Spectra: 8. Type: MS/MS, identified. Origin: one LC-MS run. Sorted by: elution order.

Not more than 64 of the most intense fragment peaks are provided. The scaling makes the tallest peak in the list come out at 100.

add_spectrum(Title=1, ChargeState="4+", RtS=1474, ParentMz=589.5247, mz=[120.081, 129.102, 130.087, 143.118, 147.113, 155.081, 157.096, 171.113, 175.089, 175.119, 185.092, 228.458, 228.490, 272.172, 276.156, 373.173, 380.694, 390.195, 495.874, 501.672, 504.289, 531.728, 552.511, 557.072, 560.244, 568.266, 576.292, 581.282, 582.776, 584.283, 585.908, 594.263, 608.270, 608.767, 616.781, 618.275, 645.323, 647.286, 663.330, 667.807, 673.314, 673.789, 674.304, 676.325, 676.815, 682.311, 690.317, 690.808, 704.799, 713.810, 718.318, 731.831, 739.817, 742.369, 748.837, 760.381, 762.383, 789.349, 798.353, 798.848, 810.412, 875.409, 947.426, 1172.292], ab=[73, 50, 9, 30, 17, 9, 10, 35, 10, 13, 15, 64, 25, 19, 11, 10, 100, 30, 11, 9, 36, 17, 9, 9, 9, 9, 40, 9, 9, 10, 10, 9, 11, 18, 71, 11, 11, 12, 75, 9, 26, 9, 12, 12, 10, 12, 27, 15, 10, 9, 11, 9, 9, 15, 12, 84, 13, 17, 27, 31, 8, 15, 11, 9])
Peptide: VAMNKEHHNGNFTDPSSVNEK
Match probability: 99%
Mods: none | Matched intensity: 61% | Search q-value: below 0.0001 | Species: Homo sapiens
Fragment annotation:
380.69  y7 2+
760.38  y7
663.33  y6
120.08  immonium F
616.78  b11 2+
129.10  y1-H2O
576.29  y5
171.11  b2
798.85  b14 2+ isotope
143.12  a2
390.20  y3
798.35  b14 2+
690.32  b12 2+
789.35  b14-H2O 2+
147.11  y1
185.09  internal PS
742.37  y7-H2O
875.41  y8
608.27  b11-NH3 2+
645.32  y6-H2O
276.16  y2
373.17  y3-NH3
157.10  internal PS-CO
130.09  y1-NH3
731.83  b13-H2O 2+

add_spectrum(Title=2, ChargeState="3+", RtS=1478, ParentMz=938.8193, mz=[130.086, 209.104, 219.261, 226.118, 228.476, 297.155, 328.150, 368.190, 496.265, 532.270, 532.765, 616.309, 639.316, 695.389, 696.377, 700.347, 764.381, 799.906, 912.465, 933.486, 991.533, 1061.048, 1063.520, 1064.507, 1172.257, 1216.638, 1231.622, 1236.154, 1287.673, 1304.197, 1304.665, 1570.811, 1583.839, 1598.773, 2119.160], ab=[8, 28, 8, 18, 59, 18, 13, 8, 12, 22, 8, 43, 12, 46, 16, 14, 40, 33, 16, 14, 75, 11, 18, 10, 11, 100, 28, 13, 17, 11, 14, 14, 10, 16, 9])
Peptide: HAHHRPQAQPAPAQAPQPAQPPATGPR
Match probability: 90%
Mods: none | Matched intensity: 76% | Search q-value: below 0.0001 | Species: Homo sapiens
Fragment annotation:
1216.64  y12
991.53  y10
695.39  y7
616.31  b11 2+
764.38  b14 2+
799.91  b15 2+
1231.62  b11
209.10  b2
532.27  b9 2+
297.16  internal PQA
1063.52  b9
226.12  internal PQ
1287.67  y13
912.47  b17 2+
1598.77  b15
1570.81  a15
700.35  b13 2+
328.15  b3-H2O
639.32  b5
496.27  y10 2+
1583.84  y16
368.19  internal AQPA

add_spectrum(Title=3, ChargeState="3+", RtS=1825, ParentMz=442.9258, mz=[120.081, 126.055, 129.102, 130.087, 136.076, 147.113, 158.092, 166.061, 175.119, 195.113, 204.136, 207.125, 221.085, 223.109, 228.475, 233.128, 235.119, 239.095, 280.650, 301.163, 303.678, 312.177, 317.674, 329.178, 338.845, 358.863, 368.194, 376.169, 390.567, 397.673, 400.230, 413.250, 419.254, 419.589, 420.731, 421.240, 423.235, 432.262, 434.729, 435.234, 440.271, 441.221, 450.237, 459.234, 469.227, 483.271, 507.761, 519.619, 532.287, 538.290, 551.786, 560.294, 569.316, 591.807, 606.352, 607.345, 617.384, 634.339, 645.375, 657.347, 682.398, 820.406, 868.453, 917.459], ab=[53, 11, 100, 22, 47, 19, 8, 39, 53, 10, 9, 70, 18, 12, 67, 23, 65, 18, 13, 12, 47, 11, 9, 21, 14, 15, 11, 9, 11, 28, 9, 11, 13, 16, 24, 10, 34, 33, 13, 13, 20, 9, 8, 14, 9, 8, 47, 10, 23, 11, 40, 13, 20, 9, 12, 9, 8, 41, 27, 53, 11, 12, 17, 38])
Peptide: LRDFLLEHRK
Match probability: 90%
Mods: none | Matched intensity: 21% | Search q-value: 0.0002 | Species: Homo sapiens
Fragment annotation:
129.10  y1-H2O
120.08  immonium F
645.38  b5
532.29  b4
130.09  y1-NH3
440.27  y3
569.32  y4
147.11  y1
682.40  y5
368.19  b3-NH3
607.35  y9 2+
Probably mixed in: GSRVPHPHPHPPPYPHFTR (5+, m/z 443.43): y1 175.12, b3 301.16, b4 400.23, y3 423.24, y4 560.29, b6 634.34, y5 657.35, y6 820.41, b8 868.45, y7 917.46

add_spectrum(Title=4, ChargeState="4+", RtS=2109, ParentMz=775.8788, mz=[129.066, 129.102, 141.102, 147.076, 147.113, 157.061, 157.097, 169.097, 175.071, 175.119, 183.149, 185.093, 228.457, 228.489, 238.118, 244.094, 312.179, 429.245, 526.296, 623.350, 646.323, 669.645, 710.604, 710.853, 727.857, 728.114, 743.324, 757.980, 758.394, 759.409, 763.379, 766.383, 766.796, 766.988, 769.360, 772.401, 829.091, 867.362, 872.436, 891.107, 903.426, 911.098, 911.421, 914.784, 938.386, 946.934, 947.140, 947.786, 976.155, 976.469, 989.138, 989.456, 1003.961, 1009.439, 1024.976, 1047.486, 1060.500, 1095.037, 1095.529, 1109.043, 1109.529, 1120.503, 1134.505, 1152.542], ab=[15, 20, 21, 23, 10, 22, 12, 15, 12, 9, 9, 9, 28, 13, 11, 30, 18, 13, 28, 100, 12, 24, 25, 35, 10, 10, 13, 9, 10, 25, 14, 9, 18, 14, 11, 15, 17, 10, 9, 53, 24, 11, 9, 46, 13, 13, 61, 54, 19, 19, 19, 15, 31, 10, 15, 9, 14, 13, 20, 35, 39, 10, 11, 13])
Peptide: SSSPAGETEGDREPQARPGEGTAPLPPPGQK
Match probability: 90%
Mods: none | Matched intensity: 42% | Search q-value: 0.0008 | Species: Homo sapiens
Fragment annotation:
623.35  y6
947.14  y28 3+
891.11  y26 3+
914.78  y27 3+
710.85  y28 4+ isotope
244.09  b3-H2O
526.30  y5
710.60  y28 4+
147.08  a2
157.06  b2-H2O
129.10  y1-H2O
976.16  y29 3+
312.18  y6 2+
829.09  y24 3+
429.25  y4
175.07  b2
1134.51  b23 2+
147.11  y1

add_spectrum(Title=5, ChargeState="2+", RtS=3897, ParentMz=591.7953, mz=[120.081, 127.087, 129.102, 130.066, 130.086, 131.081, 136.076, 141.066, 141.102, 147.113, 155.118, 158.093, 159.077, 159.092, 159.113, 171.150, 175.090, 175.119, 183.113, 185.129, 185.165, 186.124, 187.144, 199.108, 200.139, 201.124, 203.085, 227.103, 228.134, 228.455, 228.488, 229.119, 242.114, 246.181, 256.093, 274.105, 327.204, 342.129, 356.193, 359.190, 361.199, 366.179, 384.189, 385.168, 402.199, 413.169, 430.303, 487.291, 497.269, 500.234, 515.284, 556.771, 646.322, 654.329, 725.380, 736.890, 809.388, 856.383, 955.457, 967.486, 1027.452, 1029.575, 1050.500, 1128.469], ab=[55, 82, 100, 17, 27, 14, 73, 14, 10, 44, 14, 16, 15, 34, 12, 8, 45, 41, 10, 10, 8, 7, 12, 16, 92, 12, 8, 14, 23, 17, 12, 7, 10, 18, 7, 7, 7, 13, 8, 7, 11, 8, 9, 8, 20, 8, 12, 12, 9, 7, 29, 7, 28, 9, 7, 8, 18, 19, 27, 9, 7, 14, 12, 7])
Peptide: NIVSDCSAFVK
Match probability: 99%
Mods: none | Matched intensity: 34% | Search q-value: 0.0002 | Species: Homo sapiens
Fragment annotation:
129.10  y1-H2O
200.14  a2
120.08  immonium F
147.11  y1
130.09  y1-NH3
955.46  y9
228.13  b2
856.38  y8
246.18  y2
654.33  y6
327.20  b3

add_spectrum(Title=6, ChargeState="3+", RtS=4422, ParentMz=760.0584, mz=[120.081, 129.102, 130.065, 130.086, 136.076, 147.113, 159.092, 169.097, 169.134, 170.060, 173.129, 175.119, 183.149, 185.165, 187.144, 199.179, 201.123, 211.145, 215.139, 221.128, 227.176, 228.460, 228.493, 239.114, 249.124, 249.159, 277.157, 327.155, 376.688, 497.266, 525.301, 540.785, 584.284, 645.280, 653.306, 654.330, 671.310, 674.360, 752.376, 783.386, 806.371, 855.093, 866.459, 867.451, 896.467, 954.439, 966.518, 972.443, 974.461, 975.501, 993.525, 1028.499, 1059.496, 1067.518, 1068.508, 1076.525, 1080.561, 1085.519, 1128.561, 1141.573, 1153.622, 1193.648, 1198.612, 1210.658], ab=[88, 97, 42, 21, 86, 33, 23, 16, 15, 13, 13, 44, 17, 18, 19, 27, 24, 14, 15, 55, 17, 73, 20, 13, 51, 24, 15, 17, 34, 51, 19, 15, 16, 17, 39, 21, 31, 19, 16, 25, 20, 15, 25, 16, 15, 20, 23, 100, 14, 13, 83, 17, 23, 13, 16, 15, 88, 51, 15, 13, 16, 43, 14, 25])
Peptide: HTTPFSVSDILSPLEESYKK
Match probability: 99%
Mods: none | Matched intensity: 61% | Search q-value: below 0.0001 | Species: Homo sapiens
Fragment annotation:
972.44  b9
129.10  y1-H2O
120.08  immonium F
1080.56  y9
136.08  immonium Y
993.53  y8
1085.52  b10
497.27  y8 2+
1193.65  y10
653.31  b6-H2O
376.69  b7-H2O 2+
147.11  y1
671.31  b6
199.18  internal IL-CO
783.39  y6
201.12  internal LS
130.09  y1-NH3
954.44  b9-H2O
525.30  y4
327.16  b6-H2O 2+
183.15  internal PL-CO
227.18  internal IL
584.28  b5
752.38  b7-H2O
540.79  y9 2+
896.47  y7
211.15  internal PL
1198.61  b11
173.13  internal LS-CO
239.11  b2
1067.52  b10-H2O
975.50  y8-H2O

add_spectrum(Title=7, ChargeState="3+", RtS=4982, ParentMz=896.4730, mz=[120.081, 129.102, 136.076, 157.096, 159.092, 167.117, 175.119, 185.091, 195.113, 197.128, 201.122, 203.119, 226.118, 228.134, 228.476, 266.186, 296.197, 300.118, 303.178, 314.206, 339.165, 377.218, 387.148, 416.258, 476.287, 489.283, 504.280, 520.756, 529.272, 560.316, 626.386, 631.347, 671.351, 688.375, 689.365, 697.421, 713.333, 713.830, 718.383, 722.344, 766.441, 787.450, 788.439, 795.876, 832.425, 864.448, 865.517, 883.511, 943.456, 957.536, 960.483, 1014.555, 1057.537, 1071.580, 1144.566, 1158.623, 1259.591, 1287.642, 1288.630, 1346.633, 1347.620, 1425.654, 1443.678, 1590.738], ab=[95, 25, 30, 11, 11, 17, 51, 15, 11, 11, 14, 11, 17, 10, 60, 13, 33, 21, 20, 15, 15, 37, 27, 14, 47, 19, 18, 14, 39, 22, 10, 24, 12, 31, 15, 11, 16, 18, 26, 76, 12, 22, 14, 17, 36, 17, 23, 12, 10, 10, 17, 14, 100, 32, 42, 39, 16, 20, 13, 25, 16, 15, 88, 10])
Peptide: LSLLAQASVITFPSDSPQNSSQLQR
Match probability: 99%
Mods: none | Matched intensity: 63% | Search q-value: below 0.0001 | Species: Homo sapiens
Fragment annotation:
1057.54  y9
120.08  immonium F
1443.68  y13
722.34  y13 2+
175.12  y1
1144.57  y10
529.27  y9 2+
832.43  y7
296.20  b3-H2O
387.15  internal PSDS
718.38  y6
1346.63  y12
631.35  y5
865.52  b9-H2O
300.12  internal PSD
1287.64  y24 2+
303.18  y2
713.83  y13-NH3 2+
795.88  y14 2+
226.12  internal PQ
960.48  y8
1259.59  y11
713.33  y13-H2O 2+
185.09  internal PS
1425.65  y13-H2O
314.21  b3
416.26  y3
201.12  b2
520.76  y9-NH3 2+
766.44  b8-H2O
883.51  b9
697.42  b7
157.10  internal PS-CO
943.46  y8-NH3
1590.74  y14
626.39  b6

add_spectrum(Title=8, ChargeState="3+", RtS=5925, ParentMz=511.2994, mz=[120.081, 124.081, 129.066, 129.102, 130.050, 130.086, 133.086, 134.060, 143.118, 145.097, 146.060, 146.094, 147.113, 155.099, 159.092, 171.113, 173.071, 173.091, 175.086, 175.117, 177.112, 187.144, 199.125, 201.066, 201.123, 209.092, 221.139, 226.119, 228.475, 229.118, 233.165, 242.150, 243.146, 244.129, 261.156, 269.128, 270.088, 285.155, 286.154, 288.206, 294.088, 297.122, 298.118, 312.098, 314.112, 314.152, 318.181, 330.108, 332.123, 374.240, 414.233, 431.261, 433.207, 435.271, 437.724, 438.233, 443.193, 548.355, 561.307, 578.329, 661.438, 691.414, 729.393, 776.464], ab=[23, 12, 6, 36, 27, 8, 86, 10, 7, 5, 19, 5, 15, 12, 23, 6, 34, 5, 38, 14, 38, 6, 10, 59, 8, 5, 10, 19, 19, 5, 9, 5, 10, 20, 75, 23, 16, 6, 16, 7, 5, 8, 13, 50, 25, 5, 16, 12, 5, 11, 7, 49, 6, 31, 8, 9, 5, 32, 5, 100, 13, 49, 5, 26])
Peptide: ATIQQTLDILFLR
Match probability: 90%
Mods: none | Matched intensity: 13% | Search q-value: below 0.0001 | Species: Homo sapiens
Fragment annotation:
548.36  y4
435.27  y3
776.46  y6
120.08  immonium F
175.12  y1
661.44  y5
414.23  b4
288.21  y2
145.10  a2
173.09  b2

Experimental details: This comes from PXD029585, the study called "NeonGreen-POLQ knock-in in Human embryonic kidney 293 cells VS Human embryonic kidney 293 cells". The sample was taken from Homo sapiens. Pull-down of endogenously NeonGreen-tagged DNA polymerase theta (Polθ) from nuclear extracts of HEK-293T knock-in cells to identify its binding partners, compared with the same beads incubated in extracts of untagged parental HEK cells. The study addresses how Polθ repairs DNA double-strand breaks in mitosis and interacts with homologous recombination proteins; three independent experiments were analysed. Sample details: strain: HEK-293T; material: nuclear extract; extract: mNeonGreen-Trap immunoprecipitation. Cleaved with trypsin. Setup: Orbitrap Exploris 480, HCD.